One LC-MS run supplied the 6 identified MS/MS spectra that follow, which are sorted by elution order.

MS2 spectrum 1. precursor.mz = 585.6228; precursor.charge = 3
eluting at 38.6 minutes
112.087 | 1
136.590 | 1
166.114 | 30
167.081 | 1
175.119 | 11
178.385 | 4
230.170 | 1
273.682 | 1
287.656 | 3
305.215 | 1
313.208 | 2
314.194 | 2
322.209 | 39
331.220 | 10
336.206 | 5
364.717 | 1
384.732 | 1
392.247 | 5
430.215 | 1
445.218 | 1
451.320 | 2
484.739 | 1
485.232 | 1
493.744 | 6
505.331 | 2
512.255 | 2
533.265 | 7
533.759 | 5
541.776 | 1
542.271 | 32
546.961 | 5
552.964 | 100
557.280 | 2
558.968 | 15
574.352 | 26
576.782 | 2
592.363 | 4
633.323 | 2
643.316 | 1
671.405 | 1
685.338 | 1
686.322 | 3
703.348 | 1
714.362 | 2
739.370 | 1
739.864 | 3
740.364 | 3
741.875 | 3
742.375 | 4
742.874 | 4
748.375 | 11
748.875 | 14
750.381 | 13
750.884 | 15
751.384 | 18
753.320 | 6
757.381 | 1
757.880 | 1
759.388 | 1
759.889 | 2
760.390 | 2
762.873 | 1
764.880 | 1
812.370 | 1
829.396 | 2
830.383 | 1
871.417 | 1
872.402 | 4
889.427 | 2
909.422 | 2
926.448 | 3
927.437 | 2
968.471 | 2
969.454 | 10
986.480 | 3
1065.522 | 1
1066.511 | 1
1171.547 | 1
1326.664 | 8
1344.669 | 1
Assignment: (+304.21)-SLS(+79.97)PPWEQDRR
Certainty: almost certain
Alternatives: none
Fragment assignments:
112.087 → R-NH3 immonium
166.114 → y2++
175.119 → y1
287.656 → y4++
305.215 → tag ion
313.208 → y2-H2O
314.194 → y2-NH3
331.220 → y2
392.247 → b1
445.218 → y6++
484.739 → y7-H2O++
485.232 → y7-NH3++
493.744 → y7++
505.331 → b2
533.265 → y8-H2O++
533.759 → y8-NH3++
542.271 → y8++
552.964 → parent-H3PO4+++
557.280 → y4-NH3
574.352 → b3-H3PO4
576.782 → y9-H3PO4++
633.323 → y10-H3PO4++
671.405 → b4-H3PO4
685.338 → y5-H2O
686.322 → y5-NH3
703.348 → y5
753.320 → int(PPWEQD)
812.370 → int(PWEQDR)
871.417 → y6-H2O
872.402 → y6-NH3
889.427 → y6
968.471 → y7-H2O
969.454 → y7-NH3
986.480 → y7
1065.522 → y8-H2O
1066.511 → y8-NH3
1326.664 → b9-H3PO4

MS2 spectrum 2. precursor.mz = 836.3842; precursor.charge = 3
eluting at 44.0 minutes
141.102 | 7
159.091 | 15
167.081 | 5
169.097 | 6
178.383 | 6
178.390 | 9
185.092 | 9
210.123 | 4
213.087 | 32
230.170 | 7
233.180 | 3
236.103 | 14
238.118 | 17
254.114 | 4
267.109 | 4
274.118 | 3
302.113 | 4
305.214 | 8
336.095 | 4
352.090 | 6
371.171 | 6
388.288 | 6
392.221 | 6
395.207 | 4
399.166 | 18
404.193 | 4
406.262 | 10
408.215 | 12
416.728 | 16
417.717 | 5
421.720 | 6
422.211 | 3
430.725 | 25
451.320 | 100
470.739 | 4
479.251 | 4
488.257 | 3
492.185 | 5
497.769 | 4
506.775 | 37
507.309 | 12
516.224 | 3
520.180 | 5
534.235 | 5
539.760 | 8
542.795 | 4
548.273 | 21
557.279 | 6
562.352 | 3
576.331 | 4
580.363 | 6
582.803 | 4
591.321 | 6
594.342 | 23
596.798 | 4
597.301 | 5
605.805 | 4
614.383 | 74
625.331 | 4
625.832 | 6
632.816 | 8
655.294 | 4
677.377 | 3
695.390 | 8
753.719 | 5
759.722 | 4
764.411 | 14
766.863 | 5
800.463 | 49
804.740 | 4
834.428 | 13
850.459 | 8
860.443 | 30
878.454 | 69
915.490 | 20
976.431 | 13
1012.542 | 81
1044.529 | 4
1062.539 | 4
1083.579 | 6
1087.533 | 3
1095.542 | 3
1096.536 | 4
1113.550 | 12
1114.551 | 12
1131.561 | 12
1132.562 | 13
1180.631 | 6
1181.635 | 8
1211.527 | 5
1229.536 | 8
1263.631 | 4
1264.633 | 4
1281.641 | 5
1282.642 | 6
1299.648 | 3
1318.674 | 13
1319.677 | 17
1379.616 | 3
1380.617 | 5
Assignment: (+304.21)-TTSTS(+79.97)NPSS(+79.97)PAPDWYK(+304.21)
Certainty: highly likely
Alternatives: none
Fragment assignments:
141.102 → int(PA-CO)
159.091 → W immonium
167.081 → int(PS-H2O)
169.097 → int(PA)
185.092 → int(PS)
213.087 → int(PD)
274.118 → int(DW-CO)
302.113 → int(DW)
305.214 → tag ion
336.095 → int(S(+79.97)PA)
352.090 → int(PSS(+79.97))
392.221 → y3-NH3++
399.166 → int(PDW)
406.262 → b1
451.320 → y1
497.769 → y5-H2O++
506.775 → y5++
507.309 → b2
520.180 → int(PSS(+79.97)PA)
576.331 → b3-H2O
594.342 → b3
614.383 → y2
625.331 → y8-H3PO4++
677.377 → b4-H2O
695.390 → b4
764.411 → b5-H3PO4
800.463 → y3
878.454 → b6-H3PO4
915.490 → y4
976.431 → b6
1012.542 → y5
1062.539 → b8-H3PO4
1083.579 → y6
1180.631 → y7
1181.635 → y7 isotope
1229.536 → b9-H3PO4

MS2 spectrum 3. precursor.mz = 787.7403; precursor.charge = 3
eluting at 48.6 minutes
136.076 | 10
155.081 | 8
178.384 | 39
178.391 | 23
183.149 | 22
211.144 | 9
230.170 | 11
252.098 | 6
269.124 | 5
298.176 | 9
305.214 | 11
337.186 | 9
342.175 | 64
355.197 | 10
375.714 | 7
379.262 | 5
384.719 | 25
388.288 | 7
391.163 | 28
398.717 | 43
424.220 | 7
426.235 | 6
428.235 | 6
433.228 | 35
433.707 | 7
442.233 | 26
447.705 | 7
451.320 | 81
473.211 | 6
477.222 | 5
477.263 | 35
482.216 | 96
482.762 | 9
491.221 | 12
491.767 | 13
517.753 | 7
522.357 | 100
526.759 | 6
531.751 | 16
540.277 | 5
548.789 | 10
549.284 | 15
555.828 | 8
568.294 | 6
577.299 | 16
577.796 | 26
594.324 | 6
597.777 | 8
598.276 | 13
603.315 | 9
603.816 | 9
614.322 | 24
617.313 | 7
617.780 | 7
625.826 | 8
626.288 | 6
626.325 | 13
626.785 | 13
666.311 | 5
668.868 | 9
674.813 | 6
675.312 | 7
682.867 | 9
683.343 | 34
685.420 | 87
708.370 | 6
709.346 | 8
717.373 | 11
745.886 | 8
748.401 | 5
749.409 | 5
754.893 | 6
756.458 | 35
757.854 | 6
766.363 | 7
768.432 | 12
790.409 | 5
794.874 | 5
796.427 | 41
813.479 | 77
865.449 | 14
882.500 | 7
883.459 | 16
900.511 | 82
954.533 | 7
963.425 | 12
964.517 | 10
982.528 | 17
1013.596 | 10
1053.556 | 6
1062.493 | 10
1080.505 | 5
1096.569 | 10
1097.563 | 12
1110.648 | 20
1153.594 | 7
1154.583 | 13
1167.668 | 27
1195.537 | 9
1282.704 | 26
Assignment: (+304.21)-GDHS(+79.97)ISVNGPLSGAYAK(+304.21)
Certainty: almost certain
Alternatives: none
Fragment assignments:
136.076 → Y immonium
155.081 → int(GP)
183.149 → int(PL-CO)
211.144 → int(PL)
269.124 → int(NGP)
298.176 → int(PLS)
305.214 → tag ion
342.175 → b4-H3PO4++
355.197 → int(GPLS)
391.163 → b4++
398.717 → b5-H3PO4++
426.235 → int(PLSGA)
442.233 → b6-H3PO4++
447.705 → b5++
451.320 → y1
477.263 → b2
482.216 → b6-H2O++
491.221 → b6++
491.767 → b7-H3PO4++
522.357 → y2
531.751 → b7-H2O++
548.789 → b8-H3PO4++
555.828 → y8++
577.299 → b9-H3PO4++
597.777 → b8++
614.322 → b3
617.780 → b9-NH3++
625.826 → b10-H3PO4++
626.288 → b9++
674.813 → b10++
675.312 → b10++ isotope
683.343 → b4-H3PO4
685.420 → y3
756.458 → y4
766.363 → b12-NH3++
794.874 → b13-NH3++
796.427 → b5-H3PO4
813.479 → y5
865.449 → y14-H2O++
882.500 → y6-H2O
883.459 → b6-H3PO4
900.511 → y6
963.425 → b6-H2O
982.528 → b7-H3PO4
1013.596 → y7
1062.493 → b7-H2O
1080.505 → b7
1096.569 → b8-H3PO4
1097.563 → b8-H3PO4 isotope
1110.648 → y8
1153.594 → b9-H3PO4
1167.668 → y9

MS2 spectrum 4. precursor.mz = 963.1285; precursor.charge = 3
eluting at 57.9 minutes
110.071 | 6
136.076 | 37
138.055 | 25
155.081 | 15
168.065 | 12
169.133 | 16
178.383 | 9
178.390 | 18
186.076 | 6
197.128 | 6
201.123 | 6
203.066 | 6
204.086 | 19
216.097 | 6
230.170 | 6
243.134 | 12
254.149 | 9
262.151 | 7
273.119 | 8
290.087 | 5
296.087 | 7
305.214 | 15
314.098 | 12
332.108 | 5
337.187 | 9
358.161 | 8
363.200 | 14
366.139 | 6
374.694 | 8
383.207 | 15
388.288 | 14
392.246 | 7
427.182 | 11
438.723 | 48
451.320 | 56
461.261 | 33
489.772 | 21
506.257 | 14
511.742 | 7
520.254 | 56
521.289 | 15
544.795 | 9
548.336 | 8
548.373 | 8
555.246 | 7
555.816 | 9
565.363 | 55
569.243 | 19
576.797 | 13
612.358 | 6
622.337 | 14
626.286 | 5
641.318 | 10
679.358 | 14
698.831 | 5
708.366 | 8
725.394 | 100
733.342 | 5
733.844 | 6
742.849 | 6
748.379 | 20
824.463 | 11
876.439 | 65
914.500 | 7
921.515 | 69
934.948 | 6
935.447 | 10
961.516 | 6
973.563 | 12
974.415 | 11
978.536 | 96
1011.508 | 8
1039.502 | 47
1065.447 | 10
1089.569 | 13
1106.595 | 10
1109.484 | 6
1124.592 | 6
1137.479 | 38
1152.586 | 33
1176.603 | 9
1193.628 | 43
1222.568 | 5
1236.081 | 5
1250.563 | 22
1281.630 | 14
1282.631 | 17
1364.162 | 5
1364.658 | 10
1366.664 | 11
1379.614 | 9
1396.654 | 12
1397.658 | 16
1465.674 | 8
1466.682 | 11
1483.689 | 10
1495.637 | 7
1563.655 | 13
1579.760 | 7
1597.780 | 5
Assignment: (+304.21)-SETGS(+79.97)QYLEDSISQGPVC(+57.02)NK(+304.21)
Certainty: almost certain
Alternatives: none
Fragment assignments:
136.076 → Y immonium
155.081 → int(GP)
169.133 → int(PV-CO)
197.128 → int(PV)
201.123 → int(SI)
203.066 → int(DS)
216.097 → int(SQ)
243.134 → int(LE)
254.149 → int(GPV)
273.119 → int(SQG)
305.214 → tag ion
314.098 → int(EDS-H2O)
332.108 → int(EDS)
358.161 → int(LED)
363.200 → y3++
392.246 → b1
451.320 → y1
461.261 → y5++
489.772 → y6++
521.289 → b2
548.336 → y2-NH3
565.363 → y2
622.337 → b3
679.358 → b4
708.366 → y3-NH3
725.394 → y3
748.379 → b5-H3PO4
824.463 → y4
876.439 → b6-H3PO4
921.515 → y5
961.516 → y6-NH3
974.415 → b6
978.536 → y6
1039.502 → b7-H3PO4
1089.569 → y7-NH3
1106.595 → y7
1109.484 → a7
1137.479 → b7
1152.586 → b8-H3PO4
1176.603 → y8-NH3
1193.628 → y8
1222.568 → a8
1250.563 → b8
1281.630 → b9-H3PO4
1282.631 → b9-H3PO4 isotope
1379.614 → b9
1396.654 → b10-H3PO4
1397.658 → b10-H3PO4 isotope
1483.689 → b11-H3PO4
1563.655 → b11-H2O

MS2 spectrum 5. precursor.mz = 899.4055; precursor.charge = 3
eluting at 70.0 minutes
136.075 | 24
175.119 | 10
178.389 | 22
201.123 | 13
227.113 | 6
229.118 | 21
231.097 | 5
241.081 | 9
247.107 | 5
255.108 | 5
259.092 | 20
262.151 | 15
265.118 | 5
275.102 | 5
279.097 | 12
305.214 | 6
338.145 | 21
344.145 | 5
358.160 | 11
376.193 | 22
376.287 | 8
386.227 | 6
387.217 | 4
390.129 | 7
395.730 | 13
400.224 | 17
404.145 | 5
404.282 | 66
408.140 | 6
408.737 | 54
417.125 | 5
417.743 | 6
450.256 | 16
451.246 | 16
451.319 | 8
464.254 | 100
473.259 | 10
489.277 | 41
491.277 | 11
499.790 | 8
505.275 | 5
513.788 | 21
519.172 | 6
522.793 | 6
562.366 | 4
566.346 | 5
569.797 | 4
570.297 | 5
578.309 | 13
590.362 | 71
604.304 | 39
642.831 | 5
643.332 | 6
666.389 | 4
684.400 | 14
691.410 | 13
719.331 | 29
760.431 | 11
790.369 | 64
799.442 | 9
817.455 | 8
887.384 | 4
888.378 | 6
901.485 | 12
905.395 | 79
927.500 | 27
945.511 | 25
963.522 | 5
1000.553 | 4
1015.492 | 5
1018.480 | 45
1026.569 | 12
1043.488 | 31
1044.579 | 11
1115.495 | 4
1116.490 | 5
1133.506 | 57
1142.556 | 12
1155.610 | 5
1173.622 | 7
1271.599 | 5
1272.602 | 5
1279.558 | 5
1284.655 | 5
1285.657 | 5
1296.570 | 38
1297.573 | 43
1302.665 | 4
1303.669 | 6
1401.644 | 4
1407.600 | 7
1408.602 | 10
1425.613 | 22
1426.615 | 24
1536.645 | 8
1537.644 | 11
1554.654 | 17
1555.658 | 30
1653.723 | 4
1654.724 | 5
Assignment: (+304.21)-VWTS(+79.97)GQVEEYDLDADDINSR
Certainty: highly likely
Alternatives: none
Fragment assignments:
136.075 → Y immonium
175.119 → y1
201.123 → int(VE-CO)
229.118 → int(VE)
231.097 → int(EE-CO)
241.081 → int(EE-H2O)
259.092 → int(EE)
262.151 → y2
279.097 → int(YD)
305.214 → tag ion
344.145 → int(DLD)
358.160 → int(VEE)
376.193 → y3
376.287 → a1
390.129 → int(EYD-H2O)
404.282 → b1
408.140 → int(EYD)
417.125 → int(DADD)
489.277 → y4
562.366 → a2
590.362 → b2
604.304 → y5
691.410 → b3
719.331 → y6
760.431 → b4-H3PO4
790.369 → y7
817.455 → b5-H3PO4
887.384 → y8-H2O
905.395 → y8
945.511 → b6-H3PO4
1015.492 → a6
1018.480 → y9
1043.488 → b6
1044.579 → b7-H3PO4
1115.495 → y10-H2O
1116.490 → y10-H2O isotope
1133.506 → y10
1142.556 → b7
1173.622 → b8-H3PO4
1271.599 → b8
1272.602 → b8 isotope
1296.570 → y11
1297.573 → y11 isotope
1302.665 → b9-H3PO4
1303.669 → b9-H3PO4 isotope
1407.600 → y12-H2O
1408.602 → y12-H2O isotope
1425.613 → y12
1426.615 → y12 isotope
1536.645 → y13-H2O
1537.644 → y13-H2O isotope
1554.654 → y13
1555.658 → y13 isotope
1653.723 → y14
1654.724 → y14 isotope

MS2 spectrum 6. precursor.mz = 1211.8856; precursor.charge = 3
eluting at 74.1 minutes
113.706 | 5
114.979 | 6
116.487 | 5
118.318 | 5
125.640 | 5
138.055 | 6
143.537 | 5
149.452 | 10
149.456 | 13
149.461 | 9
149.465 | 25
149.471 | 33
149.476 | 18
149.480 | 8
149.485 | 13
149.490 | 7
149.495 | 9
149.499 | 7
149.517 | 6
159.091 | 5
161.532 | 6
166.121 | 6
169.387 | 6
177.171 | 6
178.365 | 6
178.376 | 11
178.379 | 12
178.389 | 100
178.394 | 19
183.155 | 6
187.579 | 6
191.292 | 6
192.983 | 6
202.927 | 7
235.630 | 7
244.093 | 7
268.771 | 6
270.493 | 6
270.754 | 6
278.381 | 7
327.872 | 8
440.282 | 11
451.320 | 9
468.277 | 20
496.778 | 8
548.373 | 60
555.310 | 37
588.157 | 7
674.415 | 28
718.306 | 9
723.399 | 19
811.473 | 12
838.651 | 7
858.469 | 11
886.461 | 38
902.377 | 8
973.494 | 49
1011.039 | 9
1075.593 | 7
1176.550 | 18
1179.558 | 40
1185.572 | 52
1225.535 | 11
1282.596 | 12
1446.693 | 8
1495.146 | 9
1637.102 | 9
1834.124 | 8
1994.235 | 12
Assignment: (+304.21)-YSPAYSPDPYYASESEYWTYHGS(+79.97)PK(+304.21)
Certainty: almost certain
Alternatives: none
Fragment assignments:
159.091 → W immonium
440.282 → a1
451.320 → y1
468.277 → b1
548.373 → y2
555.310 → b2
674.415 → y4-H3PO4
723.399 → b4
811.473 → y5-H3PO4
858.469 → a5
886.461 → b5
973.494 → b6
1075.593 → y7-H3PO4
1185.572 → b8

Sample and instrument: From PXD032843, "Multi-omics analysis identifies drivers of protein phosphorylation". The biological source of the sample is Mus musculus. Experimental condition: strain: Collaborative Cross strains (mixed in multiplex); material: kidney; treatment: fasted 6 hours; extract: Fe-NTA phosphopeptide enrichment; multiplexed samples: male and female mice of 58 Collaborative Cross strains plus pooled reference. Proteins were subjected to digestion with trypsin. For these spectra the fragmentation method was HCD.